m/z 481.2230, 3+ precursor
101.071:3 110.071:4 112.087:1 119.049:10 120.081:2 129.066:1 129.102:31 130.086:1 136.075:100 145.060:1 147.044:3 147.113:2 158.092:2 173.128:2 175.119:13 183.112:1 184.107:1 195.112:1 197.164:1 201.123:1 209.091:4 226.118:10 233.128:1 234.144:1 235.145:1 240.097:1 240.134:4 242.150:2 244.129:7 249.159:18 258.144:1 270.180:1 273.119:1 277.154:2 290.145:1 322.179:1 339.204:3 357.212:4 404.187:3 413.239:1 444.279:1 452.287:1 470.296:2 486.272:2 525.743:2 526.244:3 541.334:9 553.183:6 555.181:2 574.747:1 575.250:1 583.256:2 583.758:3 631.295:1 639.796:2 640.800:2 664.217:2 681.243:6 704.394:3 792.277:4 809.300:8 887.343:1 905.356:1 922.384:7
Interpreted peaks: 175.119 is y1, 290.145 is y2, 404.187 is y3, 553.183 is y4, 681.243 is y5, 809.300 is y6, 922.384 is y7, 525.743 is y8^2, 583.256 is y9^2, 639.796 is y10^2, 277.154 is b2, 158.092 is y1-17, 273.119 is y2-17, 664.217 is y5-17, 792.277 is y6-17, 905.356 is y7-17, 574.747 is y9-17^2, 249.159 is a2, 242.150 is LQ internal, 244.129 is DK internal, 357.212 is LDK internal, 470.296 is LDKL internal, 101.071 is imm. Q, 112.087 is imm. R-17, 136.075 is imm. Y, 526.244 is y8^2 M+1, 575.250 is y9-17^2 M+1
Peptide: YLDKLQQC(+45.99)NDR - 99%
PTMs: methylthio (MMTS) blocking on C8
Monoisotopic mass: 1440.6490 Da
Mass error: -1.2 ppm
Measured neutral mass: 1440.647 Da

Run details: The sample was obtained from Diaphorina citri. The enzyme used for digestion was trypsin. Measurements were performed with Q Exactive as the instrument.